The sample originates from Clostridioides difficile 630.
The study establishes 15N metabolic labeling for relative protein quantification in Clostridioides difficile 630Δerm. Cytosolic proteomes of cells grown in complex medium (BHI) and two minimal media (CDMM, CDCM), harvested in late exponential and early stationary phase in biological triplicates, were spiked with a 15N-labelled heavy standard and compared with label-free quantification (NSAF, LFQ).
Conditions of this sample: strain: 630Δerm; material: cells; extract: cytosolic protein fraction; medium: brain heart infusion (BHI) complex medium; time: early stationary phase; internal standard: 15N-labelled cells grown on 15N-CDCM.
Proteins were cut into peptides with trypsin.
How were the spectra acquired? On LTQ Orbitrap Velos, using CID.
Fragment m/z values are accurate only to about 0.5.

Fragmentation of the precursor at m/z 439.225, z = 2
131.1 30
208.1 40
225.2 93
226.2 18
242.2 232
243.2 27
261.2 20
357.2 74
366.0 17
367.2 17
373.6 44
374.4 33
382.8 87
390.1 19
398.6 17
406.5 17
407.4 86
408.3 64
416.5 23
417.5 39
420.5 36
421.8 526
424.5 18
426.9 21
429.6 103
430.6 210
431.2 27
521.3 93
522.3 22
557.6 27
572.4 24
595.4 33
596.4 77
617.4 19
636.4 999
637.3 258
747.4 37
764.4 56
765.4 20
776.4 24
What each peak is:
- y5, 636.4
- y5 isotope, 637.3
- b2, 242.2
- parent-H2O++, 430.6
- b2-NH3, 225.2
- y4, 521.3
- y6++, 382.8
- b3, 357.2
- y6, 764.4
- y6-NH3, 747.4
- y4 isotope, 522.3
- y2, 261.2
- y6 isotope, 765.4
- b5, 617.4
Likeliest peptide: LQDIM(+15.99)NK
Probability: 0.99
Alternatives: none found
Formula: C36H64N10O13S | Calculated mass: 876.4375 Da | Matched intensity: 61% | Cleavages seen: 4 of 6 | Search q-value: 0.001 | Protein match: DNA helicase, UvrD/REP type (CD630_13300, Q18BJ7) | Protein positions: 130-136 | Measured neutral mass: 876.435 Da | Stretches of unproven order: I4-M5, N6-K7